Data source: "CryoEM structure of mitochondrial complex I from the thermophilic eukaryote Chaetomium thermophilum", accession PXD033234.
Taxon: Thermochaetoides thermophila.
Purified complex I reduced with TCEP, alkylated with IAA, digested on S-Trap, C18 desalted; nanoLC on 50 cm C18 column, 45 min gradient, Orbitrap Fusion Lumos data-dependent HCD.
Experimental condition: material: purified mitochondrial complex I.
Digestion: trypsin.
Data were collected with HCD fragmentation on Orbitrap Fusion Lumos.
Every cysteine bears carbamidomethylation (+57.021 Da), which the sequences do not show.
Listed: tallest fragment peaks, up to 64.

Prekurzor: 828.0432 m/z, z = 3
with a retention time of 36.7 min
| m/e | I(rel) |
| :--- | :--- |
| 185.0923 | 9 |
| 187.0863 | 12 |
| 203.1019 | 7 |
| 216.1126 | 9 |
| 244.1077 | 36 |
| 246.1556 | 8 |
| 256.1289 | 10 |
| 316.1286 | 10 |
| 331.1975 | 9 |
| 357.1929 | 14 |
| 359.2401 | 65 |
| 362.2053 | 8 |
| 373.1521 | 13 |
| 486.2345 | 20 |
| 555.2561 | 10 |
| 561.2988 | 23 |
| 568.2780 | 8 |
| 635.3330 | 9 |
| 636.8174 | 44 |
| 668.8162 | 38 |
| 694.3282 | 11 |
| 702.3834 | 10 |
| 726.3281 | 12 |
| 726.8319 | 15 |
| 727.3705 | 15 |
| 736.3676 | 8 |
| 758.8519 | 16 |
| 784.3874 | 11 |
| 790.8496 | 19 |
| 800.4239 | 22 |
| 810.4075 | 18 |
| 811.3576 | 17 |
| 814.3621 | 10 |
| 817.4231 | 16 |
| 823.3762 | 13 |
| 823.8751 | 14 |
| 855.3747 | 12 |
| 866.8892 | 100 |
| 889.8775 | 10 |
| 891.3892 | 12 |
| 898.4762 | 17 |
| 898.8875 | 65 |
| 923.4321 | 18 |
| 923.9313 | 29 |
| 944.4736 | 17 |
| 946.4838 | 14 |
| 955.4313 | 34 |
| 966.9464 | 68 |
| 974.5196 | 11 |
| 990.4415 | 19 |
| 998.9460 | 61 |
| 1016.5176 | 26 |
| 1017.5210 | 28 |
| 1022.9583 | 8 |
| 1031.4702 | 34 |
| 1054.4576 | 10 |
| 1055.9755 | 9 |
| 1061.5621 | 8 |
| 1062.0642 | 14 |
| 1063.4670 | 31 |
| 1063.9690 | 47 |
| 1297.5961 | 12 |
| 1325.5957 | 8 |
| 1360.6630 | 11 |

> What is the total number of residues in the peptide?
22 residues long.

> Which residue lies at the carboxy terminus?
Residue: arginine (R).

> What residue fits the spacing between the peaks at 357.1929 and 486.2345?
The spacing comes out at 129.0416. That corresponds to glutamate (E), residue mass 129.0426.

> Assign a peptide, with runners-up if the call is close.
{"LGWESLSEEDSNM(+15.99)GVRDSDIAR": "99%"}

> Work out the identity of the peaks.
246.1556 → y2+
357.1929 → b3+
359.2401 → y3+
373.1521 → internal-GWE
486.2345 → b4+
555.2561 → b5-H2O+
561.2988 → y5+
568.2780 → y10++
636.8174 → y12-CH4SO++
668.8162 → y12++
694.3282 → y13-CH4SO++
726.3281 → y13++
726.8319 → y13++ M+1
758.8519 → y14-CH4SO++
790.8496 → y14++
823.3762 → y15-CH4SO++
823.8751 → y15-CH4SO++ M+1
855.3747 → y15++
866.8892 → y16-CH4SO++
889.8775 → y16-H2O++
898.8875 → y16++
923.4321 → y17-CH4SO++
923.9313 → y17-CH4SO++ M+1
955.4313 → y17++
966.9464 → y18-CH4SO++
990.4415 → y18-NH3++
998.9460 → y18++
1031.4702 → b9+
1054.4576 → y19-H2O++
1063.4670 → y19++
1063.9690 → y19++ M+1